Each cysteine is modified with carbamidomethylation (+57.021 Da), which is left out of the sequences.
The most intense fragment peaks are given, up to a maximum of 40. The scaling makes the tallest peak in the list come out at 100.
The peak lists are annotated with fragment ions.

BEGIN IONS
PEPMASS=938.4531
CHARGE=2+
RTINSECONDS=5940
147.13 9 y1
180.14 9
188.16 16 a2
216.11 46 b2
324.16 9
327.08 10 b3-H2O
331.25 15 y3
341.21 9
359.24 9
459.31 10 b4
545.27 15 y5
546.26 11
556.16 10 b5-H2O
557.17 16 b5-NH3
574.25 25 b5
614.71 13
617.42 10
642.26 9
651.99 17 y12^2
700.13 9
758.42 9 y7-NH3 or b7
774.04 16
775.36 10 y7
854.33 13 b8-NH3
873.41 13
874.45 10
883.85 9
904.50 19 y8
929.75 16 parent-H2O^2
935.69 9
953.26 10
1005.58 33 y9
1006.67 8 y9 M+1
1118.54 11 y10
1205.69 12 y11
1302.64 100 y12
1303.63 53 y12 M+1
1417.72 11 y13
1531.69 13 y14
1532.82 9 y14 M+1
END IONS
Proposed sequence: NTENDPSLTEMVDVAIK (very strong)
Chemical formula: C78H130N20O31S; Monoisotopic mass: 1874.8932 Da; Error: -0.8 ppm; Intensity explained: 77%; Source protein: Alkaline phosphatase (alpl, F1Q5B5); Protein's organism: Danio rerio; Neutral mass: 1874.892 Da

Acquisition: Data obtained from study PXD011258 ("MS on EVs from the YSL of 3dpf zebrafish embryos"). organism=Danio rerio. Sample details: material: extracellular vesicles. The sample was digested using trypsin. Precursors were fragmented using HCD; instrument: LTQ Orbitrap. Fragments were measured at unit resolution, so match them within 0.5 m/z.